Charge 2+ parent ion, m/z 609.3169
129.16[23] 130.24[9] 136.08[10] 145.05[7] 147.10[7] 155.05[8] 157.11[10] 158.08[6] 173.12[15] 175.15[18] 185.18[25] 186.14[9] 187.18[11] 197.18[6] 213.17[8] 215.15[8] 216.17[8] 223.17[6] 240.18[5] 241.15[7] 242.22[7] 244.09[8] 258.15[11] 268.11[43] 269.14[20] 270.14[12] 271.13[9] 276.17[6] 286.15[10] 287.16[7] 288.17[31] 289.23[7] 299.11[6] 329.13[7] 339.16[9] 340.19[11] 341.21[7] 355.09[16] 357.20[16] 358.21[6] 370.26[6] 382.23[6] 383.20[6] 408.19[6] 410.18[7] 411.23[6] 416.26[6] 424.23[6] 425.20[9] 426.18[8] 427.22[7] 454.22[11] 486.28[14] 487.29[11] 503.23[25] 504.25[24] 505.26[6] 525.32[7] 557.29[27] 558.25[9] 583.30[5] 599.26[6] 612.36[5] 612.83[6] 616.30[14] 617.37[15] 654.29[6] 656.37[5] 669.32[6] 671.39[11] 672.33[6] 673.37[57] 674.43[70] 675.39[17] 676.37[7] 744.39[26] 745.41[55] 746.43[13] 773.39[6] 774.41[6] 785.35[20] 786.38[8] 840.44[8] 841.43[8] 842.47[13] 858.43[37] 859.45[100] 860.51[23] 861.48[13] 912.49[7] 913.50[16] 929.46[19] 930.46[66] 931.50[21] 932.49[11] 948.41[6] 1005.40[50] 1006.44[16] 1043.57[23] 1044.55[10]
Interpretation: VLGYNNPGDLR, 99%
PTMs: none; Formula: C53H84N16O17; Intensity explained: 28%; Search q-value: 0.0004; Protein: Metal-dependent phosphohydrolase (Tery_0244, Q119U4); Position in protein: 221-231
Peak identities:
175.15  y1
288.17  y2
557.29  y5
671.39  y6
785.35  y7
948.41  y8
1005.40  y9
503.23  y9²⁺
213.17  b2
930.46  b9
1043.57  b10
157.11  y1-H2O
654.29  y6-NH3
912.49  b9-H2O
185.18  a2
242.22  a3
136.08  imm. Y
558.25  y5 13C
672.33  y6 13C
786.38  y7 13C
931.50  b9 13C
1006.44  y9 13C
1044.55  b10 13C

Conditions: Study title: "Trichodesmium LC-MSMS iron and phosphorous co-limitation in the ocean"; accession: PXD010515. The material is from Trichodesmium erythraeum IMS101. Experimental condition: strain: IMS101. Proteolysis was carried out with trypsin. The instrument used was Orbitrap Fusion. Expect fragment mass errors of up to 0.5 m/z.